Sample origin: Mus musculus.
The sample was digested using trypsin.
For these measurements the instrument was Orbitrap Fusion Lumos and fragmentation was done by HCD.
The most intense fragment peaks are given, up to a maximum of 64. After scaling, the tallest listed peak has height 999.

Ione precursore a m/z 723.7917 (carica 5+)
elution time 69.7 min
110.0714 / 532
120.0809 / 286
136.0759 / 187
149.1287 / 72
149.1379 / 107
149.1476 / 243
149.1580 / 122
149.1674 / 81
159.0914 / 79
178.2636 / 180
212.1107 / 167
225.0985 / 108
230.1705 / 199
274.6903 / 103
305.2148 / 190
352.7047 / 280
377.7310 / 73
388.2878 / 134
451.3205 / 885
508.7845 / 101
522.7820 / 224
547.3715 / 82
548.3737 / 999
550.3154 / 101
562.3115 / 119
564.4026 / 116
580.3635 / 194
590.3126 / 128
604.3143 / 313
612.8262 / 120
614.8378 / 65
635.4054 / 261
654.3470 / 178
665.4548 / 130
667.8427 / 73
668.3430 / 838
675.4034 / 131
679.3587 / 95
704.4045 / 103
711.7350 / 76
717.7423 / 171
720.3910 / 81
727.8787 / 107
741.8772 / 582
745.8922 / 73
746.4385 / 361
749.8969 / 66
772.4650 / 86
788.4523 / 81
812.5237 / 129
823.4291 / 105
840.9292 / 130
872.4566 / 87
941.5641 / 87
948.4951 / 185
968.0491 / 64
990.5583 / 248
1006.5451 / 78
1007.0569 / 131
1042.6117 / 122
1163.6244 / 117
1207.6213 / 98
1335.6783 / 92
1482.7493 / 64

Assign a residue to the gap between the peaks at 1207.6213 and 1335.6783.
The gap equals 128.0570 and corresponds to glutamine (Q), which has a residue mass of 128.0586.

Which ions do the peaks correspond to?
451.3205 [y(1) +K(+304.21)] | 548.3737 [y(2) +P] | 274.6903 [y(2)(2+)] | 635.4054 [y(3) +S] | 772.4650 [y(4) +H] | 968.0491 [y(11)(2+)] | 711.7350 [y(13)(3+) +PT] | 704.4045 [b(4)] | 352.7047 [b(4)(2+)] | 522.7820 [b(7)(2+) +GPW] | 1207.6213 [b(8) +Y] | 604.3143 [b(8)(2+)] | 1335.6783 [b(9) +Q] | 668.3430 [b(9)(2+)] | 1482.7493 [b(10) +F] | 741.8772 [b(10)(2+)] | 840.9292 [b(12)(2+) +PT] | 823.4291 [b(16)(3+)] | 872.4566 [b(17)(3+) +F] | 948.4951 [b(19)(3+) +ID] | 377.7310 [y(4)-18(2+)] | 720.3910 [p-17(5+)] | 225.0985 [int. HS] | 788.4523 [int. PEK(+304.21)E] | 110.0714 [imm. H] | 120.0809 [imm. F] | 136.0759 [imm. Y] | 159.0914 [imm. W] | 305.2148 [cleaved tag]

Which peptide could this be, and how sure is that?
(+304.21)-ARGDGPWYQFPTPEK(+304.21)EFIDHSPK(+304.21), 99%

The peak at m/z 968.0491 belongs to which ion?
The peak at m/z 968.0491 is assigned to y(11)(2+), which represents the last 11 residues (PEKEFIDHSPK), charge 2+.

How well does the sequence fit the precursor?
Using the theoretical m/z of 723.7901, one obtains an error of +2.3 ppm.

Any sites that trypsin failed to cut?
Yes; the enzyme missed 2, after R2 and K15.

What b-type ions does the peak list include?
b4, b7, b8, b9, b10, b12, b16, b17 and b19.